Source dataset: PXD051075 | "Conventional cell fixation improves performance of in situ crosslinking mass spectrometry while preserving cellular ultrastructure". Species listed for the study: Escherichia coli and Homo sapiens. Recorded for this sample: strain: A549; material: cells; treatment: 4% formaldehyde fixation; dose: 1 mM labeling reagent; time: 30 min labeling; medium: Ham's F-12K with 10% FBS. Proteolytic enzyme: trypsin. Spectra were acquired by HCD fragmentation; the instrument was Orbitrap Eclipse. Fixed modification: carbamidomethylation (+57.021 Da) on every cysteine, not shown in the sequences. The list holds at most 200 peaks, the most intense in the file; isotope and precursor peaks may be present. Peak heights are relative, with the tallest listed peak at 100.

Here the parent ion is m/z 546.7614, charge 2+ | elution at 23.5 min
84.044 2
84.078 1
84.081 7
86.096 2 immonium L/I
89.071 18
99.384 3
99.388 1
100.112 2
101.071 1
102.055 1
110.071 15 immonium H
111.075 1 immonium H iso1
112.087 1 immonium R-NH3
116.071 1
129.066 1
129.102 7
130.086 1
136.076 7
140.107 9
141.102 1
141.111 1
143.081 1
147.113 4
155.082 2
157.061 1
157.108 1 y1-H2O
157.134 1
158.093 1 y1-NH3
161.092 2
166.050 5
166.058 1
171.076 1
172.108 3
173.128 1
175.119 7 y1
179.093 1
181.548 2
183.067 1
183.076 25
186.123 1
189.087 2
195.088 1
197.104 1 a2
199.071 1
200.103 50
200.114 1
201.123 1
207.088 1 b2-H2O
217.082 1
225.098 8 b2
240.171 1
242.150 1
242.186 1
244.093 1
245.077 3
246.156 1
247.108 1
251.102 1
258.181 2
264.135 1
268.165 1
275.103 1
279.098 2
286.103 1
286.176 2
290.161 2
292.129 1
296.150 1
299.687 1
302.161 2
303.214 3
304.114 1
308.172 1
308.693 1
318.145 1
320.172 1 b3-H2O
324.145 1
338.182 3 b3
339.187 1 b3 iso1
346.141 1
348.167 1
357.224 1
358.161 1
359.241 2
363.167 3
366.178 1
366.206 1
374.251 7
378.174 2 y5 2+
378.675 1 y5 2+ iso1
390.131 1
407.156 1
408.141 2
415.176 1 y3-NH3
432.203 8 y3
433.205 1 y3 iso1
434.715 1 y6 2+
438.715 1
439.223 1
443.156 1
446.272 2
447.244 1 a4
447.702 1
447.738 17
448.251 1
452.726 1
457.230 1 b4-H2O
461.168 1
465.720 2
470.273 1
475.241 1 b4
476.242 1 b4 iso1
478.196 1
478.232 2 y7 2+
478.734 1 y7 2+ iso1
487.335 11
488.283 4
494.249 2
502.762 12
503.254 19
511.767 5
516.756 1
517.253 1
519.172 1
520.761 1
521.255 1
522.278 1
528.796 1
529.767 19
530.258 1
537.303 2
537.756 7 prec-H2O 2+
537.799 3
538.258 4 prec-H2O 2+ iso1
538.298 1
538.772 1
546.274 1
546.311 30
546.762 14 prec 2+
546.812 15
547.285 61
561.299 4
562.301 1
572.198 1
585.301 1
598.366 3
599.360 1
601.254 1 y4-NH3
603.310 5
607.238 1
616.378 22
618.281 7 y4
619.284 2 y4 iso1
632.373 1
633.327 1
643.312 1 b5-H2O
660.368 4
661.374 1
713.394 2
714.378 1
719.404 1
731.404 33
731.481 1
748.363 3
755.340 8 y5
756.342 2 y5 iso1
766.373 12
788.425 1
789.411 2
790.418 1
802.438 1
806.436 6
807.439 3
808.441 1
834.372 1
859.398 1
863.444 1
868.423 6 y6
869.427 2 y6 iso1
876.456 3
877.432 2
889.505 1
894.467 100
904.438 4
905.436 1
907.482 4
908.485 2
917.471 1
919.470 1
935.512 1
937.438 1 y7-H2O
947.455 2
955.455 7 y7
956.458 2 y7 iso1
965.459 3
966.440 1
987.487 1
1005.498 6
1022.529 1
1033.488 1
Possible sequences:
* HSIHWPCR | 90%
Modified residues: only the fixed ones
Intensity explained: 15%
Backbone bonds with an ion: 6 of 7
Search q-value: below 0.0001
Protein match: X-ray repair cross-complementing protein 5 (XRCC5, P13010)
Residues: 243-250
Taxon: Homo sapiens
Precursor neutral mass: 1091.508 Da
Order taken from the database: P6-C7
Probable co-eluting peptide: AQYDELARK [z=2] - 147.113 is y1 | 200.103 is b2 | 303.214 is y2 | 363.167 is b3 | 374.251 is y3 | 478.196 is b4 | 487.335 is y4 | 607.238 is b5 | 616.378 is y5 | 731.404 is y6 | 894.467 is y7 | 947.455 is b8 | 1022.529 is y8